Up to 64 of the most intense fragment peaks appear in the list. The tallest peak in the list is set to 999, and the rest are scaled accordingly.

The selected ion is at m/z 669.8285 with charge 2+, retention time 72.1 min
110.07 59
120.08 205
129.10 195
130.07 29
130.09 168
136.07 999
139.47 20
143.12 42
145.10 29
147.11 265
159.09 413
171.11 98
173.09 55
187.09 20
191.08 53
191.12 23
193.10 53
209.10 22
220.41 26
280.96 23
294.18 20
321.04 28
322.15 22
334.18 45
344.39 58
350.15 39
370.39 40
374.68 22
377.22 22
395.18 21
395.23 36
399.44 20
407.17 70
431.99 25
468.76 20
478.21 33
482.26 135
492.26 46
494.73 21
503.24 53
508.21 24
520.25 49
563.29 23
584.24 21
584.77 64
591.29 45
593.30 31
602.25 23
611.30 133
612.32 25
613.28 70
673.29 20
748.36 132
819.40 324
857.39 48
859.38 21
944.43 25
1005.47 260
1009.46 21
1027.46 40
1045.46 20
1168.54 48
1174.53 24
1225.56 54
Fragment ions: 147.11 = y(1)+ | 294.18 = y(2)+ | 395.23 = y(3)+ | 482.26 = y(4)+ | 611.30 = y(5)+ | 748.36 = y(6)+ | 374.68 = y(6)++ | 819.40 = y(7)+ | 1005.47 = y(8)+ | 503.24 = y(8)++ | 1168.54 = y(9)+ | 584.77 = y(9)++ | 1225.56 = y(10)+ | 613.28 = y(10)++ | 171.11 = b(2)+ | 334.18 = b(3)+ | 520.25 = b(4)+ | 591.29 = b(5)+ | 857.39 = b(7)+ | 944.43 = b(8)+ | 1045.46 = b(9)+ | 129.10 = y(1)-H2O+ | 130.09 = y(1)-NH3+ | 377.22 = y(3)-H2O+ | 593.30 = y(5)-H2O+ | 494.73 = y(8)-NH3++ | 1027.46 = b(9)-H2O+ | 1174.53 = b(10)-H2O+ | 143.12 = a(2)+ | 492.26 = a(4)+ | 563.29 = a(5)+ | 209.10 = internal-AH | 322.15 = internal-YW-CO | 350.15 = internal-YW | 395.18 = internal-WAH | 407.17 = internal-GYW | 478.21 = internal-GYWA | 110.07 = immonium H | 120.08 = immonium F | 136.07 = immonium Y | 159.09 = immonium W
Best match: LGYWAHESTFK, 0.99
PTMs: none | Formula: C64H87N15O17 | Mass error: +1.5 ppm | Intensity explained: 87% | Bonds covered: 10 of 10 | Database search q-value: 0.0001 | Protein: DNA polymerase (2, P03680) | Position in protein: 480-490 | Stretches of unproven order: none

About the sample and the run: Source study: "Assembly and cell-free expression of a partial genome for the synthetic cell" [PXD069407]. Sample details: material: cell-free expression reaction (PURE system); time: 16 h at 37 °C; extract: tryptic digest. For digestion, trypsin was used. The mass spectrometer was Q Exactive.